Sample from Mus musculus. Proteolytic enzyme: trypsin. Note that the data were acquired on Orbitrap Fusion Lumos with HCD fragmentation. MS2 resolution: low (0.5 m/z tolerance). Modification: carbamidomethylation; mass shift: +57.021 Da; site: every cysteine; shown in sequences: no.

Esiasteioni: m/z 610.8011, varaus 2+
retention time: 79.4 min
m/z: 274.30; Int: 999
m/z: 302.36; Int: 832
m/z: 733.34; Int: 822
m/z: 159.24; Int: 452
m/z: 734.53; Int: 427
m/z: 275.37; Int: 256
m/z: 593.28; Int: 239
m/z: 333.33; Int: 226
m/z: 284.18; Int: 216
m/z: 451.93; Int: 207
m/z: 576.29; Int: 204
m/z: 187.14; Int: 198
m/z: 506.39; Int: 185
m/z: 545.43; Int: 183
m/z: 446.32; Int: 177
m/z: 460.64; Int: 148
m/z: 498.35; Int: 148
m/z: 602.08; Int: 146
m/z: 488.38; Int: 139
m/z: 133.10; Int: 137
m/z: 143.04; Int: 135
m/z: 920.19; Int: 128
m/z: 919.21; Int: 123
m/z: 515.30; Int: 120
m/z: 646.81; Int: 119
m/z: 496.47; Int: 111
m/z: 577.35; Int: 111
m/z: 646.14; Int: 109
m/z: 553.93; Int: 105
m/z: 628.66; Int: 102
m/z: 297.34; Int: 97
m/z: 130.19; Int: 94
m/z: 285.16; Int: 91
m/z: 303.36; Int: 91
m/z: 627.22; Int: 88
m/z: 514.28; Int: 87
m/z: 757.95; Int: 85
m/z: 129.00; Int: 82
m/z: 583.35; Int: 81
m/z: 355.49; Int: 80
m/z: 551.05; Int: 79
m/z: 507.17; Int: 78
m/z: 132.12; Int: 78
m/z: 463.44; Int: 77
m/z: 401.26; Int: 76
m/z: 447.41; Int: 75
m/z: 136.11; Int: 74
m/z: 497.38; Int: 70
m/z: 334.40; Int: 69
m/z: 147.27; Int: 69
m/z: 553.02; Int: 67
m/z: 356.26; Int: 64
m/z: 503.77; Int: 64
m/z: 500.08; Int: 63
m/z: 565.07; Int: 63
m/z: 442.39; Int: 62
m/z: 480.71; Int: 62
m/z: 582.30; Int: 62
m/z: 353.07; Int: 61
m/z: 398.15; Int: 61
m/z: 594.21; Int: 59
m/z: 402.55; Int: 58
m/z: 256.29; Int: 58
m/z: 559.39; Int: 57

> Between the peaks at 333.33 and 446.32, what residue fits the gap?
The spacing comes out at 112.99. That corresponds to leucine or isoleucine (L/I), residue mass 113.08.

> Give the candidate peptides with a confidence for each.
DWWSTVLGEK
Probability correct: 0.99
Other possibilities: none in contention

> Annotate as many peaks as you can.
274.30 (a2), 302.36 (b2), 733.34 (y7), 159.24 (immonium W), 734.53 (y7 iso1), 333.33 (y3), 284.18 (b2-H2O), 545.43 (y5), 446.32 (y4), 460.64 (y8 2+), 602.08 (prec-H2O 2+), 488.38 (b3), 130.19 (y1-NH3), 147.27 (y1)